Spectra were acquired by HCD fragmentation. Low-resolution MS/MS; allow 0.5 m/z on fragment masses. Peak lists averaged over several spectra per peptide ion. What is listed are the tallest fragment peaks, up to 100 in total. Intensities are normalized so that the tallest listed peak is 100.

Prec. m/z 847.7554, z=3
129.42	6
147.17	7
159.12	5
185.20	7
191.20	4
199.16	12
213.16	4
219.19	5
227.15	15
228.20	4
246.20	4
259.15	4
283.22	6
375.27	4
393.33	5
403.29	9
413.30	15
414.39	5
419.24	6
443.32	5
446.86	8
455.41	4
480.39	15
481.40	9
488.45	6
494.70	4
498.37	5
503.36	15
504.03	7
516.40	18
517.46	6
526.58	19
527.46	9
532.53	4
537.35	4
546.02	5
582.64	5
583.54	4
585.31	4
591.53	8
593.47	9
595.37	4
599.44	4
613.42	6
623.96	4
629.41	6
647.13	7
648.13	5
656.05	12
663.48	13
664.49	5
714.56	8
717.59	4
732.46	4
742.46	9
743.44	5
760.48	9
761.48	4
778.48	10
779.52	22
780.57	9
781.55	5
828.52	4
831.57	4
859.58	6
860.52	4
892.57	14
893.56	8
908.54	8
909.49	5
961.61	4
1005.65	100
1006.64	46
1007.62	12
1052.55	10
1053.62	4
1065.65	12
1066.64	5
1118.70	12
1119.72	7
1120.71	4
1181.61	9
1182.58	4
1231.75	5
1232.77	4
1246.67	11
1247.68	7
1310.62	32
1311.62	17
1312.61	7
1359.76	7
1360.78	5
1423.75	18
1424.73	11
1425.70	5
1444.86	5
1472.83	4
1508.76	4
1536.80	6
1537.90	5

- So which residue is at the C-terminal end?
  The residue is lysine (K).

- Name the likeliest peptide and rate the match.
  RVFIM(+15.99)DNC(+57.02)EELIPEWLSFVK - very high, 99%

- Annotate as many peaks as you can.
  147.17 -> y1; 159.12 -> imm W; 246.20 -> y2; 393.33 -> y3; 403.29 -> b3; 480.39 -> y4; 488.45 -> a4; 498.37 -> b4-H2O; 503.36 -> y8++; 516.40 -> b4; 517.46 -> b4 M+1; 593.47 -> y5; 656.05 -> b10++; 663.48 -> b5; 664.49 -> b5 M+1; 778.48 -> b6; 779.52 -> y6; 780.57 -> y6 M+1; 892.57 -> b7; 893.56 -> b7 M+1; 908.54 -> y7; 909.49 -> y7 M+1; 1005.65 -> y8; 1006.64 -> y8 M+1; 1052.55 -> b8; 1053.62 -> b8 M+1; 1118.70 -> y9; 1119.72 -> y9 M+1; 1181.61 -> b9; 1182.58 -> b9 M+1; 1231.75 -> y10; 1232.77 -> y10 M+1; 1310.62 -> b10; 1311.62 -> b10 M+1; 1423.75 -> b11; 1424.73 -> b11 M+1; 1472.83 -> y12-NH3; 1536.80 -> b12; 1537.90 -> b12 M+1